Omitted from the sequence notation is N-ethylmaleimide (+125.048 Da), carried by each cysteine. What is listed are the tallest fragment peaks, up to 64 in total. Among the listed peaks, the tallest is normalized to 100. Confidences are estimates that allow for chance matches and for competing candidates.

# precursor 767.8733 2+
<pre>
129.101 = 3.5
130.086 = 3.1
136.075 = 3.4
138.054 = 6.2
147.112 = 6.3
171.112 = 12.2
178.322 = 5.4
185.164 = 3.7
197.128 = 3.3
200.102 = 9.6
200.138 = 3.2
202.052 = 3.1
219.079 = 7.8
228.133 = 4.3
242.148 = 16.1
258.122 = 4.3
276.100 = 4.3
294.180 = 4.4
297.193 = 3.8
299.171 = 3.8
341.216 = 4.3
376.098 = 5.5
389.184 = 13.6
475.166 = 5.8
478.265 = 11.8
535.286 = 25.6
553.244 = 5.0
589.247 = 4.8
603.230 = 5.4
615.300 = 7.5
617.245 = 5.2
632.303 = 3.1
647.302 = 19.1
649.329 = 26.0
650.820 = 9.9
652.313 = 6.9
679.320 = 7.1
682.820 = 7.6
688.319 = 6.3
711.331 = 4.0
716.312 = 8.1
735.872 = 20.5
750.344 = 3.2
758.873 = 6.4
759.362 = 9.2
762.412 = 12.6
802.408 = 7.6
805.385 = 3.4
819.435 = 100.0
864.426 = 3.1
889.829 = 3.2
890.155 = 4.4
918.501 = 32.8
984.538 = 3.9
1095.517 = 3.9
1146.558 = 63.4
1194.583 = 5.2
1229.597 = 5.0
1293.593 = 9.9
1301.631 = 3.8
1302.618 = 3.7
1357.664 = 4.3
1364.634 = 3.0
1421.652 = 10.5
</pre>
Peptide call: LGAM(+15.99)CVGLNGPSFK, 99%
Molecular formula: C67H107N17O20S2; Calculated monoisotopic mass: 1533.7320 Da; Matched intensity: 83%; Bond coverage: 12 of 13; Residues whose order the peaks leave open: P11-S12
Fragment ions: {"y_8": 819.435, "y_10": 1146.558, "y_9": 918.501, "y_6": 649.329, "y_5": 535.286, "prec-CH4SO++": 735.872, "y_11++": 647.302, "b_3": 242.148, "b_4": 389.184, "y_7": 762.412, "b_2": 171.112, "y_4": 478.265, "y_13": 1421.652, "y_12-CH4SO++": 650.820, "y_11": 1293.593, "prec-NH3++": 759.362, "b_6": 716.312, "internal AM(+15.99)": 219.079, "y_12++": 682.820, "y_8-NH3": 802.408, "y_11-CH4SO++": 615.300, "b_6-CH4SO": 652.313, "prec-H2O++": 758.873, "a_6": 688.319, "y_1": 147.112, "internal M(+15.99)CV": 475.166, "internal M(+15.99)C": 376.098, "b_5": 617.245, "b_5-CH4SO": 553.244, "y_11-CH4SO": 1229.597, "a_5": 589.247, "y_2": 294.180, "internal GAM(+15.99)": 276.100, "internal LN": 228.133, "y_13++": 711.331, "y_1-H2O": 129.101, "internal LN-CO": 200.138, "y_1-NH3": 130.086, "y_6-NH3": 632.303, "y_12": 1364.634}

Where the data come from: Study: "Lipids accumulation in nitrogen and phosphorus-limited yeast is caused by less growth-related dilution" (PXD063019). Organisms in this study: Yarrowia lipolytica and Rhodotorula toruloides. Sample details: strain: IFO0880; material: cells; method: label-free data-dependent acquisition, Orbitrap Fusion Lumos. Digestion protease: trypsin. Fragmentation type: HCD.